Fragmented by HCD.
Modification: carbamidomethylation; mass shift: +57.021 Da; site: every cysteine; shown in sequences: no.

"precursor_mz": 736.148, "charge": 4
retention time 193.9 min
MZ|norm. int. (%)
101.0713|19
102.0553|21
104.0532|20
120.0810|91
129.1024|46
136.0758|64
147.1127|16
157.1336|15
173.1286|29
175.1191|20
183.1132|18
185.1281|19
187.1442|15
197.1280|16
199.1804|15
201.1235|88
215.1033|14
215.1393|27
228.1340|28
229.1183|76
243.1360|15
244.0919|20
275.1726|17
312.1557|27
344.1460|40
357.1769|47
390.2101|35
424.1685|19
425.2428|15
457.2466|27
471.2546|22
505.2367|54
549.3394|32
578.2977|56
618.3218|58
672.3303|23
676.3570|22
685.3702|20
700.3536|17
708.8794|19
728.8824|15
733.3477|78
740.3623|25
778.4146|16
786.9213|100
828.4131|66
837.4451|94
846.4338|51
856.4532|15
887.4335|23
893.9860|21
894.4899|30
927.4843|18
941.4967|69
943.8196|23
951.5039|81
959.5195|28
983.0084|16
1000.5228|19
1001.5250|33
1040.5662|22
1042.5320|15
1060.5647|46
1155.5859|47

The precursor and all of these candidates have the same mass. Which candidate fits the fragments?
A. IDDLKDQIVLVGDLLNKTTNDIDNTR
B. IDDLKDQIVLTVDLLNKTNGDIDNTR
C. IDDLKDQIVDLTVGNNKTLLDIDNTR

C

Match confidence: near certain
Ions assigned: 101.0713: Q immonium, 175.1191: y(1), 187.1442: LT-28 internal, 197.1280: LT-18 internal, 201.1235: a(2), 215.1033: VD internal, 215.1393: LT internal, 229.1183: b(2), 244.0919: DQ internal, 344.1460: b(3), 357.1769: DQI internal, 390.2101: y(3), 471.2546: b(8)(2+), 505.2367: y(4), 578.2977: b(10)(2+), 618.3218: y(5), 676.3570: b(12)-18(2+), 685.3702: b(12)(2+), 700.3536: b(6), 708.8794: y(12)(2+), 728.8824: y(13)-17(2+), 733.3477: y(6), 778.4146: y(14)-17(2+), 786.9213: y(14)(2+), 828.4131: b(7), 837.4451: y(15)(2+), 846.4338: y(7), 893.9860: y(16)(2+), 894.4899: y(16)(2+) iso1, 941.4967: b(8), 951.5039: y(17)(2+), 959.5195: y(8), 1040.5662: b(9), 1060.5647: y(9), 1155.5859: b(10)